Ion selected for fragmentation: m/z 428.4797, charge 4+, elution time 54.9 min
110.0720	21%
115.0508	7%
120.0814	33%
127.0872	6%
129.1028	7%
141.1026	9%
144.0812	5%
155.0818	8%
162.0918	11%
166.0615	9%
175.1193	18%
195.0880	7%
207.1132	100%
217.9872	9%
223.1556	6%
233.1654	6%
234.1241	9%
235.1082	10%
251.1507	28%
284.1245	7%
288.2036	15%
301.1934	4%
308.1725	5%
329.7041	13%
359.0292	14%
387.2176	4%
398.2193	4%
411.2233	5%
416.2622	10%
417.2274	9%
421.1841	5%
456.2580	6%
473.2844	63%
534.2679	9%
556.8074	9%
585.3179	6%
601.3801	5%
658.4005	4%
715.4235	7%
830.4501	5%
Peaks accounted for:
175.1193  y1 +R
288.2036  y2 +L
416.2622  y3 +Q
473.2844  y4 +G
715.4235  y5 +K[+114.0429]
830.4501  y6 +D
585.3179  y9²⁺ +PEL
235.1082  b2 +SF
456.2580  y4-NH3
234.1241  b4-H2O²⁺
207.1132  a2
127.0872  internal GP-CO
155.0818  internal GP
195.0880  internal HG
223.1556  internal LH-CO
251.1507  internal LH
284.1245  internal GPE
308.1725  internal LHG
398.2193  internal FLH
421.1841  internal HGPE
110.0720  imm(H)
120.0814  imm(F)
First choice: SFLHGPELDK[+114.0429]GQLR (0.99)
Molecular formula: C75H119N23O23
Share of listed intensity explained: 73%
Bonds covered: 8 of 13
Protein: CD70 antigen (CD70, P32970)
Location: 84-97
Measured neutral mass: 1709.890 Da

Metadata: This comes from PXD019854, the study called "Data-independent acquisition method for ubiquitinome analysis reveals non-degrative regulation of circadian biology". Sample species: Homo sapiens. Recorded for this sample: strain: U2OS; material: cells; treatment: MG132 (proteasome inhibitor); dose: 10 µM; time: 4 h; medium: DMEM with 10% fetal bovine serum; extract: diGly (K-ε-GG) antibody enrichment; fraction: pool P2. Digestion enzyme: trypsin. Spectra were acquired by HCD fragmentation; the instrument was Q Exactive.